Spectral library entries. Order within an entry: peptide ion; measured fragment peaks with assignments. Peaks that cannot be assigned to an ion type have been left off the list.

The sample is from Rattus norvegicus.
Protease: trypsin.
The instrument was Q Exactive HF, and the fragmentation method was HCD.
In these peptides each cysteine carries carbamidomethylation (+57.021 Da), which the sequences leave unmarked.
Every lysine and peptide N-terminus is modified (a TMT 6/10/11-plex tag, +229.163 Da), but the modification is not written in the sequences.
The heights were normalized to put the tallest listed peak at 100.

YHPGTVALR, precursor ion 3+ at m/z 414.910
110.0718 100 immonium H
112.0874 7 immonium R-NH3
136.0759 5 immonium Y
155.0817 9 internal PG
158.0929 14 y1-NH3
175.1193 46 y1
230.1705 52 cleaved tag
265.6504 5 b2^2
342.2127 4 y3-NH3
348.2136 5 y7-H2O^2
357.2174 9 y7^2
359.2419 9 y3
365.2395 11 a1
393.2337 43 b1
458.3082 9 y4
502.2987 16 a2
530.2933 34 b2
598.3649 8 y6-H2O
616.3794 38 y6
713.4296 13 y7
Posterior probability: 99%

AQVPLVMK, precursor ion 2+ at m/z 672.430
101.0717 21 immonium Q
230.1708 100 cleaved tag
273.2130 8 a1
301.2092 19 b1
376.2760 82 y1
429.2664 47 b2
500.3413 21 a3
507.3179 17 y2
528.3358 56 b3
816.5251 67 y5
837.5320 7 b6
Posterior probability: 99%

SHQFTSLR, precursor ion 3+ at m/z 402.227
101.0715 49 immonium Q
110.0718 100 immonium H
112.0876 12 immonium R-NH3
120.0811 47 immonium F
158.0931 18 y1-NH3
175.1192 70 y1
201.1236 8 internal SL
227.6343 15 b2^2
230.1297 5 y4-NH3^2
230.1705 67 cleaved tag
271.1783 7 y2-NH3
288.2029 17 y2
291.6637 23 b3^2
317.2020 29 b1
367.2044 8 y6-H2O^2
375.2351 22 y3
396.5495 15 parent-NH3^3
426.2681 20 a2
454.2619 66 b2
476.2832 58 y4
582.3190 8 b3
623.3521 45 y5
734.3851 13 y6-NH3
751.4092 9 y6
Posterior probability: 99%